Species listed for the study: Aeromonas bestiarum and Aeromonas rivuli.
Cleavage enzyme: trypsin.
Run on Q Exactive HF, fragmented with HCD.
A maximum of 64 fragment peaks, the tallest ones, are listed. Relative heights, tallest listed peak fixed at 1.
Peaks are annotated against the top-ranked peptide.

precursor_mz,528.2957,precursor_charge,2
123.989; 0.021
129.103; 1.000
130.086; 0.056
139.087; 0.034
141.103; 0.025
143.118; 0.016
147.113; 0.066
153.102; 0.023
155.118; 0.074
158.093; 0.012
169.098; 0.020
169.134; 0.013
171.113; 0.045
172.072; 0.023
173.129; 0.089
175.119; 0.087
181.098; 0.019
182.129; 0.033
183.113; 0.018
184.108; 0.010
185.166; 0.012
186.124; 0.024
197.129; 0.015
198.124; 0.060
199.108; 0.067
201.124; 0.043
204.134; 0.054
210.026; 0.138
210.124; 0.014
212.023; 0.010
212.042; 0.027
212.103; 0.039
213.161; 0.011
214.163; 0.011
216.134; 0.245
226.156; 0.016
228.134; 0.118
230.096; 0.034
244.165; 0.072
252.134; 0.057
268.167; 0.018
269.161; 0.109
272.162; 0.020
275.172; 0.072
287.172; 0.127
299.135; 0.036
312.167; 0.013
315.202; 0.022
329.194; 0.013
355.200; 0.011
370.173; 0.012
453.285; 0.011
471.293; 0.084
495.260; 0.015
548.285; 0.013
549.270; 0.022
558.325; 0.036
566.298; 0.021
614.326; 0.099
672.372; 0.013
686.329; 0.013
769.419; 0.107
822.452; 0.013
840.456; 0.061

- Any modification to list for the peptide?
  No reportable modification.

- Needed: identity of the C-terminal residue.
  The residue is lysine (K).

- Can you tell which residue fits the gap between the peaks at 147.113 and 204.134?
  Here the gap is 57.021, a match for glycine (G) with its residue mass of 57.021.

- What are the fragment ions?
  147.11 = y(1), 204.13 = y(2), 275.17 = y(3), 471.29 = y(5), 558.33 = y(6), 672.37 = y(7), 769.42 = y(8), 840.46 = y(9), 216.13 = b(2), 287.17 = b(3), 129.10 = y(1)-H2O, 130.09 = y(1)-NH3, 186.12 = y(2)-H2O, 822.45 = y(9)-H2O, 198.12 = b(2)-H2O, 199.11 = b(2)-NH3, 269.16 = b(3)-H2O, 228.13 = int VAG, 268.17 = int PVA, 299.14 = int PNS, 355.20 = int SPVA, 370.17 = int APNS, 495.26 = int PNSPV, 566.30 = int PNSPVA

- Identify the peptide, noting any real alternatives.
  SKAPNSPVAGK
Est. probability: 99%
Other possibilities: none in contention

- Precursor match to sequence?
  The deviation from the calculated m/z of 528.2958 is -0.2 ppm.